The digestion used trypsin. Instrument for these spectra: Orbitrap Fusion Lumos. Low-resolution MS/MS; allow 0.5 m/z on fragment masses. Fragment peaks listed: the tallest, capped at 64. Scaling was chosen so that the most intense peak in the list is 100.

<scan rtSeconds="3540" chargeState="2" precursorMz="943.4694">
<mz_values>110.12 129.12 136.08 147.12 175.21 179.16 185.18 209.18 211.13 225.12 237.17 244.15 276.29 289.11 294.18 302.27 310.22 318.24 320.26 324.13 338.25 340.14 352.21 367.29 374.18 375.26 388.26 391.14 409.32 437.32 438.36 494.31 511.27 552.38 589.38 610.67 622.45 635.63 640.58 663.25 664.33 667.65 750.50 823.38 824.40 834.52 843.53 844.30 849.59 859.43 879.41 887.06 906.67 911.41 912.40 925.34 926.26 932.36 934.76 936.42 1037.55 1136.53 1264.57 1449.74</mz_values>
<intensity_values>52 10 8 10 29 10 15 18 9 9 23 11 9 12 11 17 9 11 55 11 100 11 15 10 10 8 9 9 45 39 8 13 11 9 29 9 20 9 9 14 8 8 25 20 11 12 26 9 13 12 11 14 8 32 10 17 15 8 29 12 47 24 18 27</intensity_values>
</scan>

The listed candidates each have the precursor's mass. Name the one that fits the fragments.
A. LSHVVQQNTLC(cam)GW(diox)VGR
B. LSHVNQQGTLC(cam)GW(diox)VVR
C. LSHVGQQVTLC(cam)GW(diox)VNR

Candidate C, LSHVGQQVTLC(cam)GW(diox)VNR. For the b and y ions, the match counts are 10 for A, 7 for B and 19 for C.

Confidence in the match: 0.90
Fragment ions:
175.21: y_1
289.11: y_2
388.26: y_3
663.25: y_5
823.38: y_6
936.42: y_7
1037.55: y_8
1136.53: y_9
1264.57: y_10
1449.74: y_12
843.53: y_14++
887.06: y_15++
338.25: b_3
437.32: b_4
494.31: b_5
622.45: b_6
750.50: b_7
849.59: b_8
589.38: y_4-NH3
320.26: b_3-H2O
310.22: a_3
409.32: a_4
934.76: precursor-H2O++
110.12: immonium H
438.36: b_4 isotope
824.40: y_6 isotope